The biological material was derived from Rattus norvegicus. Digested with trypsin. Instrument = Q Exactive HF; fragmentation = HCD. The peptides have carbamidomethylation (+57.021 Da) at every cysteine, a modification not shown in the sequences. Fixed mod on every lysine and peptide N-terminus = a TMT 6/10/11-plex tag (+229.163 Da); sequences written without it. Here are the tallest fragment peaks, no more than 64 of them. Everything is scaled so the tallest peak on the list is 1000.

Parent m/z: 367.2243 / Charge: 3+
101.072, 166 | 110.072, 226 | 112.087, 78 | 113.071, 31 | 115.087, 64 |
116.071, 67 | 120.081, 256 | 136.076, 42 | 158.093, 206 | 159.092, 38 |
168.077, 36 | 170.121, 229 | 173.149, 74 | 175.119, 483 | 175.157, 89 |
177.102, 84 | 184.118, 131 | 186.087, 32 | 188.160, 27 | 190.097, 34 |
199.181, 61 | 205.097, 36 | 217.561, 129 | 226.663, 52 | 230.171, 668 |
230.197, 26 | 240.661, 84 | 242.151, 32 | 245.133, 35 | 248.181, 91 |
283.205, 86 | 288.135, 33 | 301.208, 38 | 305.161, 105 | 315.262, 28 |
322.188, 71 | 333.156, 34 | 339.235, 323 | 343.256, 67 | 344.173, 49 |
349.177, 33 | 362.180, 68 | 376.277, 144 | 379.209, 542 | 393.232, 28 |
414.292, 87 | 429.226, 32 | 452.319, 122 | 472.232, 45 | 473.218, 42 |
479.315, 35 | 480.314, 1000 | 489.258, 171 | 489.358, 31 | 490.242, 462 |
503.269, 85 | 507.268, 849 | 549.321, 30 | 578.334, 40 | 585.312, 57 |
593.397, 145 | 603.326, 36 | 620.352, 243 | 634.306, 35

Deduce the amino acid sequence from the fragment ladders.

With a charge of 3+, the precursor at m/z 367.2243 amounts to 1098.651 Da as a neutral molecule.

The y series is read from the C-terminus and starts from water plus a proton (19.018):
y1 175.119: +156.101 = R
y2 322.188: +147.069 = F
y3 379.209: +57.021 = G
y4 507.268: +128.059 = Q
y5 620.352: +113.084 = L/I
Whole peptide (MH+) minus the last y ion: 479.31 = a mass that would fit H + L/I, after taking off the terminal +229.16

Here is the b series, read from the N-terminus and starting from a proton (1.007):
b2 480.314: +479.307 = a mass that would fit H + L/I, after taking off the terminal +229.16
b3 593.397: +113.083 = L/I

From these steps alone: <gap 479.307>LQGFR. I and L are not distinguished.

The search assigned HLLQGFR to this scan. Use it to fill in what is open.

[+229.1629]-HL weighs 479.306, for the gap of 479.307.
The whole peptide comes to 1098.650 Da, against 1098.651 measured.

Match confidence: 0.99
Fragment annotation:
Q immonium: 101.072
H immonium: 110.072
R-NH3 immonium: 112.087
F immonium: 120.081
y1-NH3: 158.093
y1: 175.119
internal-GF-CO: 177.102
b1++: 184.118
internal-QG: 186.087
internal-GF: 205.097
tag ion: 230.171
b2++: 240.661
internal-LQ: 242.151
y2-NH3: 305.161
y2: 322.188
internal-QGF: 333.156
a1: 339.235
y3-NH3: 362.180
y3: 379.209
a2: 452.319
b2: 480.314
y4-H2O: 489.258
y4-NH3: 490.242
y4: 507.268
b3: 593.397
y5-NH3: 603.326
y5: 620.352